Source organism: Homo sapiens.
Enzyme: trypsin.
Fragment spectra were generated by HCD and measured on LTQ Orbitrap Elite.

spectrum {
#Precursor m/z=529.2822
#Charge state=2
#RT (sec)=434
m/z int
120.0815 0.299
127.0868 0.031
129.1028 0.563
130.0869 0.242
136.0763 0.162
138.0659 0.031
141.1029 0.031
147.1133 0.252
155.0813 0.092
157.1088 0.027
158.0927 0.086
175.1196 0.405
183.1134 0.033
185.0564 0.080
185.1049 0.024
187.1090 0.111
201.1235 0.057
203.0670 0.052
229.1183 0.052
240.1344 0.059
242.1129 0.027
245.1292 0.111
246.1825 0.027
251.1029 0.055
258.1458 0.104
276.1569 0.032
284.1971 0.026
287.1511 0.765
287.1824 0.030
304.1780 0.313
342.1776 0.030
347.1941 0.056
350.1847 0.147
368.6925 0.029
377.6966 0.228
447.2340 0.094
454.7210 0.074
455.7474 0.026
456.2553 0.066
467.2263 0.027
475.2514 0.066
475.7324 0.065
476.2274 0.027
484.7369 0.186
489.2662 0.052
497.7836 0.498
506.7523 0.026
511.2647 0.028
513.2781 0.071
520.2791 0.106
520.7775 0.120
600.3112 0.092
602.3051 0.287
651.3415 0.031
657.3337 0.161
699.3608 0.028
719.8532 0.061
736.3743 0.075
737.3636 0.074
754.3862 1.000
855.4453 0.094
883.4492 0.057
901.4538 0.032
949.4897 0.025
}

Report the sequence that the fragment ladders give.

Neutral precursor mass: 1056.550 Da, from m/z 529.2822 at charge 2+.

y ladder as read from the C-terminus, with water plus a proton (19.018) as the base:
y1 175.1196: +156.1018 = R
y ion 456.2553: +281.1357 = residues not identified by this step
y ion 513.2781: +57.0228 = G
y ion 600.3112: +87.0331 = S
y ion 657.3337: +57.0225 = G
y ion 754.3862: +97.0525 = P
MH+ minus the last y ion: 303.17 = possibly F + R

b series, read from the N-terminus, beginning at a proton (1.007):
b2 304.1780: +303.1707 = possibly F + R
b ion 602.3051: +298.1271 = residues not identified by this step
b ion 699.3608: +97.0557 = P
b ion 883.4492: +184.0884 = possibly P + S
Beyond the last b ion, up to the whole peptide (MH+, less water): 156.10 = R

Result: [303.1707]PGSGP[184.0884]R, incomplete where a mass is shown.

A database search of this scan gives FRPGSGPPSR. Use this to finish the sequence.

303.1707 = FR (calculated 303.170)
184.0884 = PS (calculated 184.085)
The peptide's calculated mass is 1056.546 Da.

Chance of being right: 99%
Annotated peaks: y8 754.3862, b2-NH3 287.1511, y1 175.1196, b2 304.1780, imm(F) 120.0815, b6 602.3051, y8²⁺ 377.6966, y7 657.3337, b7²⁺ 350.1847, p-H2O²⁺ iso1 520.7775, p-H2O²⁺ 520.2791, a9 855.4453, y9-NH3²⁺ 447.2340, int. PG 155.0813, y6 600.3112, y1-NH3 158.0927, y8-H2O 736.3743, y8-NH3 737.3636, y5 513.2781, y4 456.2553, b9 883.4492, int. PG-CO 127.0868, y3-NH3 342.1776, y8-H2O²⁺ 368.6925, b7 699.3608, int. PGS 242.1129, y1-H2O 157.1088, y9²⁺ 455.7474